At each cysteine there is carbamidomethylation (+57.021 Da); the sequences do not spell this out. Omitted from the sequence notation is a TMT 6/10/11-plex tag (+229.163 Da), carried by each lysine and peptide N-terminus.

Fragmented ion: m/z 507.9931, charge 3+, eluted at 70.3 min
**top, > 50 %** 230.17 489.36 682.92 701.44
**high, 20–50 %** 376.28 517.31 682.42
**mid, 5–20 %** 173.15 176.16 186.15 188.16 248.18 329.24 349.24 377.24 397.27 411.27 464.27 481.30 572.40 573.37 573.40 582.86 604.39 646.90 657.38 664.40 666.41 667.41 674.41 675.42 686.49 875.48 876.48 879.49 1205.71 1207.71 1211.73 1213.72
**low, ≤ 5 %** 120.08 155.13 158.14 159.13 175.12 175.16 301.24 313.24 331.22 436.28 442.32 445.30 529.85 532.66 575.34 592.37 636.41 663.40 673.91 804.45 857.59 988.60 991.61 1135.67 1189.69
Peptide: FSKPDLK
Confidence in the match: 99%
Not ruled out: n/a
Formula: C63[13C]12H123N12[15N]3O17 | Theoretical neutral mass: 1520.9535 Da | Error: +2.6 ppm | Explained intensity: 48% | Bond coverage: 6 of 6 | Neutral mass: 1520.957 Da | Residues the ladder does not order: none
Peak labels: y1 +K (376.28); y2 +L (489.36); y3 +D (604.39); y4 +P (701.44); y5++ +K (529.85); y6++ +S (573.37); b1 +F (377.24); b2 +S (464.27); b3++ +K (411.27); b5++ +PD (517.31); a1 (349.24); a2 (436.28); internal SKPD (657.38); F immonium (120.08); tag ion (230.17)

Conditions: Biological source: Mus musculus. The sample: material: spinal cord, Triton X-100 insoluble fraction; extract: 0.5% Triton X-100 insoluble fraction. Proteolysis: trypsin. These spectra were measured on Orbitrap Fusion Lumos.